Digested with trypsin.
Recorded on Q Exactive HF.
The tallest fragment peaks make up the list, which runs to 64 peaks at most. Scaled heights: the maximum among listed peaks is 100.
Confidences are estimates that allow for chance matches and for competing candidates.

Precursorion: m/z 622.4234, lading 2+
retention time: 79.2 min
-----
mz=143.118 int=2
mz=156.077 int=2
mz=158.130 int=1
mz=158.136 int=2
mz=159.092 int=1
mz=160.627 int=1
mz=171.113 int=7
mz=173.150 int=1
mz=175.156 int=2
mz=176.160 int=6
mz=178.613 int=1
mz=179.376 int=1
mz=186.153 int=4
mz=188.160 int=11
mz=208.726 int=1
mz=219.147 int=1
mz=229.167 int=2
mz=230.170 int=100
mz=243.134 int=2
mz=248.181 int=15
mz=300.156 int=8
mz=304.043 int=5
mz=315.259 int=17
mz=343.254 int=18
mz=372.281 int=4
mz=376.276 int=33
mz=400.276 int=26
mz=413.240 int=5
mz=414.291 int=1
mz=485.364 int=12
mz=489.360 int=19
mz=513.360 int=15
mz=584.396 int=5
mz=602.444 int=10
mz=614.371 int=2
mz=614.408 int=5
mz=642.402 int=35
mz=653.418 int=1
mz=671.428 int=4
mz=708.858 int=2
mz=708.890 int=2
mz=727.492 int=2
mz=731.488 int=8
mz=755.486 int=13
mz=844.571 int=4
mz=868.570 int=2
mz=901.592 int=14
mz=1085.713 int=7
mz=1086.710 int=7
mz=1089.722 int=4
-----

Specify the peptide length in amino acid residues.
Its length is 7 residues.

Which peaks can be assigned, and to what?
143.12 (int. GI-CO), 171.11 (int. GI), 230.17 (tag ion), 243.13 (int. IE), 300.16 (int. GIE), 315.26 (a1), 343.25 (b1), 372.28 (a2), 376.28 (y1), 400.28 (b2), 413.24 (int. GIEI), 485.36 (a3), 489.36 (y2), 513.36 (b3), 602.44 (y3), 614.41 (a4), 642.40 (b4), 727.49 (a5), 731.49 (y4), 755.49 (b5), 844.57 (y5), 868.57 (b6), 901.59 (y6)

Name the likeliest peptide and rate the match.
(tmt)-IGIEIIK(tmt)
Certainty: 99%
Alternatives: none found

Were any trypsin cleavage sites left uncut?
No site was missed.

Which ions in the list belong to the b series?
b1, b2, b3, b4, b5 and b6.

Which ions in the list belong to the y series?
y1, y2, y3, y4, y5 and y6.